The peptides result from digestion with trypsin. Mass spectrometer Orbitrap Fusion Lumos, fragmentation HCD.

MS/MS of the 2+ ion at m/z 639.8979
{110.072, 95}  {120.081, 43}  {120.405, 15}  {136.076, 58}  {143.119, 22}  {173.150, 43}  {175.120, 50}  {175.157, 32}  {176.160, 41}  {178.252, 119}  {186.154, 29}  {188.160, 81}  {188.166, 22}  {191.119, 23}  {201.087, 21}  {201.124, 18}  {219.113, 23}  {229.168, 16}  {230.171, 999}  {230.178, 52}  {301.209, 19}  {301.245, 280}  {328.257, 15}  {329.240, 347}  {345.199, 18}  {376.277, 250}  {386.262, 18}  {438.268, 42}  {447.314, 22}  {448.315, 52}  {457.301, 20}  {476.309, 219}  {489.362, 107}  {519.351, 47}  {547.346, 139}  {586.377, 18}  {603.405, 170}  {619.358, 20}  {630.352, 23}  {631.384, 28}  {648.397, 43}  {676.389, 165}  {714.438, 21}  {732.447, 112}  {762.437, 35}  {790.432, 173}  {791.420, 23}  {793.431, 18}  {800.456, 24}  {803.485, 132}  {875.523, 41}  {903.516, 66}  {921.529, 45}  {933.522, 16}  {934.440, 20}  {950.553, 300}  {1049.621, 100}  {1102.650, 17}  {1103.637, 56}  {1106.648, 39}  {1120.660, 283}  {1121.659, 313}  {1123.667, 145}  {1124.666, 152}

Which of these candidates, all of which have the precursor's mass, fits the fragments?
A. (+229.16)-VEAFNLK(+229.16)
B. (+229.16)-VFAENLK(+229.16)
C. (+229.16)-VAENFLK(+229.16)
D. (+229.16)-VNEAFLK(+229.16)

Pick B, (+229.16)-VFAENLK(+229.16). b and y ion matches: 8 for A, 12 for B, 6 for C and 6 for D.

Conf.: 99%
Interpreted peaks: 120.081: imm. F | 191.119: int(FA-CO) | 201.087: int(AE) | 219.113: int(FA) | 230.171: whole tag | 301.245: a1 | 329.240: b1 | 376.277: y1 | 448.315: a2 | 476.309: b2 | 489.362: y2 | 519.351: a3 | 547.346: b3 | 586.377: y3-NH3 | 603.405: y3 | 631.384: precursor-NH3^2+ | 648.397: a4 | 676.389: b4 | 714.438: y4-H2O | 732.447: y4 | 762.437: a5 | 790.432: b5 | 803.485: y5 | 875.523: a6 | 903.516: b6 | 933.522: y6-NH3 | 950.553: y6